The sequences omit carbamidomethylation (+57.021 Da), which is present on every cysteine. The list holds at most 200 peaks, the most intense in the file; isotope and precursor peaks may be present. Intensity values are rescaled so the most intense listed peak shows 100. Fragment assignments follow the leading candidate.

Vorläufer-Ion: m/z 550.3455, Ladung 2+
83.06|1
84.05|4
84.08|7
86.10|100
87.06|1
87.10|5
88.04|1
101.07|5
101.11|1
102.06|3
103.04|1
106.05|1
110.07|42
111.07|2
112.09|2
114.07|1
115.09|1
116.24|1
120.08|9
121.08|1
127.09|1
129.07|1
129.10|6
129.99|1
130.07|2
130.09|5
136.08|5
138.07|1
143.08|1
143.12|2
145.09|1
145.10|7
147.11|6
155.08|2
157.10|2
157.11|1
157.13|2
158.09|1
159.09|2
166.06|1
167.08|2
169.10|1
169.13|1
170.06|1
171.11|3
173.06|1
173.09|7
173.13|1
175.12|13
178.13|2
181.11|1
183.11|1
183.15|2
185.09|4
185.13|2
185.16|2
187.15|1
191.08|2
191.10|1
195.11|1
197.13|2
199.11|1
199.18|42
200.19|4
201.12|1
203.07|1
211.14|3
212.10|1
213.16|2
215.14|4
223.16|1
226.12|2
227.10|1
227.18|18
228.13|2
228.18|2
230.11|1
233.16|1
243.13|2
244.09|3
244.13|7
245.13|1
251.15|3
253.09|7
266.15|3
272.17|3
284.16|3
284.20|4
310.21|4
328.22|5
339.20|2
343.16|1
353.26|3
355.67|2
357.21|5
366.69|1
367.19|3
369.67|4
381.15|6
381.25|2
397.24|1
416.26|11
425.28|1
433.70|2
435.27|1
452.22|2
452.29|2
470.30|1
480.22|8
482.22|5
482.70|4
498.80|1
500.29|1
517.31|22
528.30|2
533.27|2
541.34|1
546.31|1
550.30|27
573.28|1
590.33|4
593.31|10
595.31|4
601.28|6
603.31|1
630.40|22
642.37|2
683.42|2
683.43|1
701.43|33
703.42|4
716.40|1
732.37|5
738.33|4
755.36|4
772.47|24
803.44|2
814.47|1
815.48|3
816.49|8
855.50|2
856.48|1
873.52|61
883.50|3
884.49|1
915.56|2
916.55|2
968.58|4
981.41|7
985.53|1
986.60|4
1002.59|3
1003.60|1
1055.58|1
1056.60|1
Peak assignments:
immonium L/I 86.10
immonium L/I iso1 87.10
int. GA-CO 101.07
immonium R-NH3 112.09
int. AA-CO 115.09
int. GA 129.07
int. AA 143.08
int. TA-CO 145.10
int. TA-H2O 155.08
y1-H2O 157.11
int. AL-CO 157.13
y1-NH3 158.09
int. TA 173.09
y1 175.12
int. AL 185.13
int. LT-CO 187.15
int. LT-H2O 197.13
a2 199.18
a2 iso1 200.19
int. TGA-H2O 212.10
int. LT 215.14
int. TAA-H2O 226.12
b2 227.18
b2 iso1 228.18
int. TGA 230.11
int. TAA 244.13
int. TAA iso1 245.13
b3-H2O 310.21
b3 328.22
int. LTAA 357.21
b4-H2O 381.25
y4 416.26
b5-H2O 452.29
b5 470.30
y5 517.31
precursor-H2O(2+) 541.34
y6 630.40
y7-H2O 683.42
y7 701.43
y8 772.47
y9-H2O 855.50
y9 873.52
y10-H2O 968.58
y10 986.60
First choice: LLTAALTGALR (confidence 99%)
Modifications: none; Precursor mass error: +0.3 ppm; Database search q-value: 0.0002; Species: Streptomyces rimosus; Observed mass: 1098.676 Da; Stretches of unproven order: G8-L10

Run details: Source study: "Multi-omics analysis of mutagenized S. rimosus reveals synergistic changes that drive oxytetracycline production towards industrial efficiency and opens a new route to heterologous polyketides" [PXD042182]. The sample material stems from Streptomyces rimosus subsp. rimosus. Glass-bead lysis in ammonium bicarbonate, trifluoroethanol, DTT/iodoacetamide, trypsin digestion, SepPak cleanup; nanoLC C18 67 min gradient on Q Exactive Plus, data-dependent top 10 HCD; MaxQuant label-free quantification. Sample conditions: material: cells. Peptides were generated by digestion with trypsin. Multiply charged fragments may be listed at their singly charged m/z, since the data were charge-deconvoluted.